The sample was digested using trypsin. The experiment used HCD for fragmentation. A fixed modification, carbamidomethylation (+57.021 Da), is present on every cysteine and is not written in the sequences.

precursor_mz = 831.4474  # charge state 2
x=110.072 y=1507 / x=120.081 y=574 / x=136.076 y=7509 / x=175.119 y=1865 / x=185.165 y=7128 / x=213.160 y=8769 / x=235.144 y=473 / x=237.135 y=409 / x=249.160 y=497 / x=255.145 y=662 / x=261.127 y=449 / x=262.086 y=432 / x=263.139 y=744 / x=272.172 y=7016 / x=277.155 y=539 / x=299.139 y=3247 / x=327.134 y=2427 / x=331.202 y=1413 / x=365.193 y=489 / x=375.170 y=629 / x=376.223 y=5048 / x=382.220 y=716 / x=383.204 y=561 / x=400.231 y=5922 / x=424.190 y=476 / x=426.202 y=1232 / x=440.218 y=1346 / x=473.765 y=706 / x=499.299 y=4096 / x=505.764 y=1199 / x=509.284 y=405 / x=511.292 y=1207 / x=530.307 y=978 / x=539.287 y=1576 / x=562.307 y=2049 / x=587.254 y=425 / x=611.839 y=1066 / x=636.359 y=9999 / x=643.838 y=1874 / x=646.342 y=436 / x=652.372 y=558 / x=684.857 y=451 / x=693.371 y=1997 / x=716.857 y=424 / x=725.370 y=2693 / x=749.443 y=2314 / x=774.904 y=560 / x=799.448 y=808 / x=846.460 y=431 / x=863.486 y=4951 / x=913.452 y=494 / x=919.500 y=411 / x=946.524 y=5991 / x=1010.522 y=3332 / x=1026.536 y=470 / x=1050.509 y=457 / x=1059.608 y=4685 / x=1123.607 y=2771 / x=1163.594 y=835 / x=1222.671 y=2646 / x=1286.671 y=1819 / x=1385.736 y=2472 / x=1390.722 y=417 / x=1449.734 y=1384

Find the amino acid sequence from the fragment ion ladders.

Precursor neutral mass is 1660.880 Da (m/z 831.4474, charge state 2+).

y series from the C-terminal end, starting value H2O + H+ (19.018):
y1 175.119: +156.101 = R
y2 272.172: +97.053 = P
y3 400.231: +128.059 = Q
y4 499.299: +99.068 = V
y5 636.359: +137.060 = H
y6 749.443: +113.084 = L/I
y7 863.486: +114.043 = N
y8 1010.522: +147.036 = M(+15.99)
y9 1123.607: +113.085 = L/I
y10 1286.671: +163.064 = Y
y11 1449.734: +163.063 = Y
Whole peptide (MH+) minus the last y ion: 212.15 = a gap that fits L/I + V (order open)

b ladder as read from the N-terminus, with a proton (1.007) as the base:
b2 213.160: +212.153 = a gap that fits L/I + V (order open)
b3 376.223: +163.063 = Y
b4 539.287: +163.064 = Y
b5 652.372: +113.085 = L/I
b7 913.452: +261.080 = a gap that fits C(+57.02) + T, or M(+15.99) + N (order open)
b8 1026.536: +113.084 = L/I
b9 1163.594: +137.058 = H
b11 1390.722: +227.128 = a gap that fits A + R, or L/I + N, or Q + V (order open)
The gap from the last b ion to the whole peptide (MH+, less water) is 253.15, which corresponds to a gap that fits P + R (order open)

Reading, N- to C-terminus: {212.153}YYLM[Oxidation]NLHVQPR (unresolved stretches are given as masses). Leu and Ile weigh the same, so both are written L.

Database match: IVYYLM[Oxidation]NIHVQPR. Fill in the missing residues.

IV accounts for the 212.153 gap (calc. 212.152).
The whole peptide comes to 1660.876 Da, against 1660.880 measured.

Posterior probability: 99%
Ion assignments:
H immonium	110.07
Y immonium	136.08
y1	175.12
a2	185.17
b2	213.16
int(VY-CO)	235.14
int(HV)	237.14
int(YL-CO)	249.16
y2-NH3	255.15
int(LM[Oxidation])	261.13
int(M[Oxidation]N)	262.09
int(VY)	263.14
y2	272.17
int(YL)	277.16
int(YY-CO)	299.14
int(YY)	327.13
int(NIH)	365.19
int(LM[Oxidation]N)	375.17
b3	376.22
y3-H2O	382.22
y3-NH3	383.20
y3	400.23
int(YLM[Oxidation])	424.19
int(VYY)	426.20
int(YYL)	440.22
y8-CH4SO²⁺	473.77
y4	499.30
y8²⁺	505.76
a4	511.29
y9-CH4SO²⁺	530.31
b4	539.29
y9²⁺	562.31
int(YYLM[Oxidation])	587.25
y10-CH4SO²⁺	611.84
y5	636.36
y10²⁺	643.84
b5	652.37
y11-CH4SO²⁺	693.37
y11-NH3²⁺	716.86
y11²⁺	725.37
y6	749.44
y12²⁺	774.90
precursor-CH4SO²⁺	799.45
y7-NH3	846.46
y7	863.49
b7	913.45
y8-CH4SO	946.52
y8	1010.52
b8	1026.54
y9-CH4SO	1059.61
y9	1123.61
b9	1163.59
y10-CH4SO	1222.67
y10	1286.67
y11-CH4SO	1385.74
b11	1390.72
y11	1449.73